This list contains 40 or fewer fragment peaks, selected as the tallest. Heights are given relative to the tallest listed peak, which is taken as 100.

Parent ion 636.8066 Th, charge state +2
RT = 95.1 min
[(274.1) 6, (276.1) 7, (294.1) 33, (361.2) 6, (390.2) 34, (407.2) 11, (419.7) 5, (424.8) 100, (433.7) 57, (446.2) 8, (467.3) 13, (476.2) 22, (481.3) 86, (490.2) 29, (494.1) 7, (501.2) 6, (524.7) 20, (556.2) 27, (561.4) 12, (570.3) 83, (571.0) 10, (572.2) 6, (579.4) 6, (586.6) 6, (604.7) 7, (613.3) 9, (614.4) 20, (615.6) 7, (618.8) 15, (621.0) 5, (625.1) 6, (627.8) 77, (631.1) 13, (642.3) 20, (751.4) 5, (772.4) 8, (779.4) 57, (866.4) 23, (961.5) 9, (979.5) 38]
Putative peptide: (tmt)-ESPVHSIC(cam)D, 0.99
PTMs: a TMT 6/10/11-plex tag on the N-terminus and carbamidomethylation on C8 | Molecular formula: C50[13C]4H86N13[15N]O19S | Precursor error: -2.5 ppm | Explained intensity: 61% | Cleavages seen: 6 of 8 | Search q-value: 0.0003 | Species: Rattus norvegicus | Observed mass: 1271.599 Da | Stretches of unproven order: E1-S2, P3-V4
Peak identities:
- b8++, 570.3
- precursor-H2O++, 627.8
- b5, 779.4
- b6++, 433.7
- b7, 979.5
- b5++, 390.2
- y2, 294.1
- b7++, 490.2
- b6, 866.4
- y4-H2O, 476.2
- b4, 642.3
- a4, 614.4
- y5, 631.1
- b8-H2O++, 561.4
- y3, 407.2
- b7-H2O, 961.5
- b2, 446.2
- y4, 494.1
- y2-H2O, 276.1
- a5, 751.4

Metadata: Organism: Rattus norvegicus. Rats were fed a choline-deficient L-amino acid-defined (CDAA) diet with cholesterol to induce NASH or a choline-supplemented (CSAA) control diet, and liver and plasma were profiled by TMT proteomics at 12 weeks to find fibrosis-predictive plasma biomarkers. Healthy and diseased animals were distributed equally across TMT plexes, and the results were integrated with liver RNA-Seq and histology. Conditions of this sample: strain: Han Wistar (RjHan:WI); time: 12 weeks on diet; diet: CDAA and CSAA animals mixed in one TMT plex. Protein digestion was performed with trypsin. MS2 spectra: CID, acquired on Orbitrap Fusion Lumos. Fragment masses are of low resolution, good to about 0.5 m/z.